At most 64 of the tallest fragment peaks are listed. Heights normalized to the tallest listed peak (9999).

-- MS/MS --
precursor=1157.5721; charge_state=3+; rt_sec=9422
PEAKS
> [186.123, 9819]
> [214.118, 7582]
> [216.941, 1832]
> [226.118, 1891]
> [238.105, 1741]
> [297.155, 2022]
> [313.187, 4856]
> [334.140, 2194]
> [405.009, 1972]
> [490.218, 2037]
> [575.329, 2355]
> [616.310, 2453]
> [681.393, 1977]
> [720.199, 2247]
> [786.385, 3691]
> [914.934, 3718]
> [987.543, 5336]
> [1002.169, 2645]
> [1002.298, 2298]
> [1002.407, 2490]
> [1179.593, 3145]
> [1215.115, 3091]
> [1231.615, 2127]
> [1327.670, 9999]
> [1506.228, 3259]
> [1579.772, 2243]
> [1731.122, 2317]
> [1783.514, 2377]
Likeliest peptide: NVVFGEGNPQAGLFVIGEAPGADEDAQGRPFVGR [90%]
Mods: none; Chemical formula: C153H232N44O49; Theoretical neutral mass: 3469.7015 Da; Bond coverage: 11 of 33; Stretches of unproven order: N1-V2, G5-N8, P9-Q10, G12-I16, G17-A19, P20-D23, E24-D25, A26-R29, P30-R34
Annotated peaks: 186.123 a2, 214.118 b2, 226.118 PQ internal, 297.155 PQA internal, 313.187 b3, 334.140 FGE internal, 575.329 y5, 616.310 y11²⁺, 786.385 y15²⁺, 914.934 y18²⁺, 987.543 y9, 1179.593 y23²⁺, 1215.115 y24²⁺, 1231.615 y11, 1327.670 y26²⁺, 1506.228 y30²⁺, 1579.772 y31²⁺

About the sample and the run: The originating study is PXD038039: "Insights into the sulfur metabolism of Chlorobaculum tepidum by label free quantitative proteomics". The sample material stems from Chlorobaculum tepidum TLS. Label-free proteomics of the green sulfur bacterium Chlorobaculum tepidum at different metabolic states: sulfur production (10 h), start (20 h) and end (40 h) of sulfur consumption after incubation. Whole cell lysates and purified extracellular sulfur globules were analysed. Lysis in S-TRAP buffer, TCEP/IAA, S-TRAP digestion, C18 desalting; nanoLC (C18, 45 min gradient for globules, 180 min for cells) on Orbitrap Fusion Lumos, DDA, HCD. The sample: material: whole cell lysate; time: 40 hours post incubation. The protein sample was treated with trypsin for digestion. Spectra were acquired by HCD fragmentation.